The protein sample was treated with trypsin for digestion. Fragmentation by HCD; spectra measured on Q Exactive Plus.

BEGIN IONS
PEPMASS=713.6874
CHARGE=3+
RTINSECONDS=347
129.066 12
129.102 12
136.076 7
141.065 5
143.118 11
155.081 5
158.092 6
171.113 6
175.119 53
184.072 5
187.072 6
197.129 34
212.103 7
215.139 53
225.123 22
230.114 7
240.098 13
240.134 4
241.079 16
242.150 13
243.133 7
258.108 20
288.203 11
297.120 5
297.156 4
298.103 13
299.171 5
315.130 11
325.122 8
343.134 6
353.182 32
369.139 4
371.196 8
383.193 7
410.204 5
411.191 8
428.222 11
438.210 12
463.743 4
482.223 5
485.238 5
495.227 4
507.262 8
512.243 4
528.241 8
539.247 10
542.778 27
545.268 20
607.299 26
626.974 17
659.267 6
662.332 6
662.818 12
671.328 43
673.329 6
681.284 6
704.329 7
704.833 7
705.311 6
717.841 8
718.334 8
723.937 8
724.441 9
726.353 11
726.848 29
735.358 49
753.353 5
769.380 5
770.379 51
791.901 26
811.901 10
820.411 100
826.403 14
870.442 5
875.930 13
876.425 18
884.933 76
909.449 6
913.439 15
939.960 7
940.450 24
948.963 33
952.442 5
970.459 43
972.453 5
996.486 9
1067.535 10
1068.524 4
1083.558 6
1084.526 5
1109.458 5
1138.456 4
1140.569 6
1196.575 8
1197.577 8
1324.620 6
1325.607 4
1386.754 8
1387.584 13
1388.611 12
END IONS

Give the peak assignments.
175.119 [y1 +R], 545.268 [y5], 673.329 [y7 +GA], 770.379 [y8 +P], 463.743 [y9++ +R], 507.262 [y10++ +S], 542.778 [y11++ +A], 607.299 [y12++ +E], 671.328 [y13++ +Q], 735.358 [y14++ +Q], 791.901 [y15++ +L], 820.411 [y16++ +G], 884.933 [y17++ +E], 948.963 [y18++ +Q], 243.133 [b2 +EL], 371.196 [b3 +Q], 158.092 [y1-NH3], 528.241 [y5-NH3], 753.353 [y8-NH3], 996.486 [y10-NH3], 1196.575 [y12-NH3], 1324.620 [y13-NH3], 662.818 [y13-NH3++], 726.353 [y14-H2O++], 726.848 [y14-NH3++], 811.901 [y16-NH3++], 875.930 [y17-H2O++], 876.425 [y17-NH3++], 939.960 [y18-H2O++], 940.450 [y18-NH3++], 225.123 [b2-H2O], 353.182 [b3-H2O], 482.223 [b4-H2O], 539.247 [b5-H2O], 215.139 [a2], 129.066 [GA internal], 143.118 [GL-CO internal], 155.081 [PG internal], 171.113 [GL internal], 187.072 [EG internal], 230.114 [QE-CO internal], 240.098 [QE-H2O internal], 242.150 [LQ internal], 258.108 [QE internal], 297.120 [QEG-H2O internal], 299.171 [GLQ internal], 315.130 [QEG internal], 1197.577 [y12-NH3 iso1]

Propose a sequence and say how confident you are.
ELQEGLQQEASRPGAPGSER, 0.99

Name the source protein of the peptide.
Caspase recruitment domain-containing protein 10 (CARD10, Q9BWT7), residues 296 to 315.

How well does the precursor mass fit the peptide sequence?
The theoretical m/z is 713.6857, which gives an error of +2.4 ppm.